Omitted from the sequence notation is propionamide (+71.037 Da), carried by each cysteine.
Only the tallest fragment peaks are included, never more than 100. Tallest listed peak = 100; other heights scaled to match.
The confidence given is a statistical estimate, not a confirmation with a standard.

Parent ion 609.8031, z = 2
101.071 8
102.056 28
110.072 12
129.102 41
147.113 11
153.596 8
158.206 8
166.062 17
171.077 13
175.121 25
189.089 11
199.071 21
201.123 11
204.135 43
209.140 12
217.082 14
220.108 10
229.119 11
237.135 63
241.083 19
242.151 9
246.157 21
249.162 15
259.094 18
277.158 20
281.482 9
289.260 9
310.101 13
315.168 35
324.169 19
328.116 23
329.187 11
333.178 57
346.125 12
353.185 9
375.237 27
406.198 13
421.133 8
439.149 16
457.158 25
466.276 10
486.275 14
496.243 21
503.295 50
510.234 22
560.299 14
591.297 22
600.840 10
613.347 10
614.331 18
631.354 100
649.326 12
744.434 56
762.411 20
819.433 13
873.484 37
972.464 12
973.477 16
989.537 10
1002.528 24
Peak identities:
| m/z | ion |
|---|---|
| 101.071 | imm(Q) |
| 102.056 | a1 |
| 175.121 | y1 |
| 189.089 | a2 |
| 199.071 | b2-H2O |
| 217.082 | b2 |
| 328.116 | b3-H2O |
| 346.125 | b3 |
| 375.237 | y3 |
| 457.158 | b4-H2O |
| 486.275 | y4-NH3 |
| 503.295 | y4 |
| 613.347 | y5-H2O |
| 614.331 | y5-NH3 |
| 631.354 | y5 |
| 744.434 | y6 |
| 873.484 | y7 |
| 1002.528 | y8 |
Match: ESEELQQSLR, probability 99%
Elemental formula: C49H83N15O21 | Calculated monoisotopic mass: 1217.5888 Da | Precursor mass error: +2.3 ppm | Share of listed intensity explained: 40% | Bond coverage: 7 of 9 | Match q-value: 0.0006 | From protein: S1 RNA binding domain protein (SAMN02745219_01041, A0A1M6DXP1) | Order not shown by the fragments: E1-S2, S8-L9

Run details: Organism(s): Desulfofundulus sp. TPOSR. Conditions of this sample: strain: TPOSR (DSM 110707); genome: GCF_011393055.1; material: cells; treatment: lactate (20 mM) as electron donor; time: mid-exponential phase. Digestion: trypsin. Acquisition: HCD on Orbitrap Exploris 480.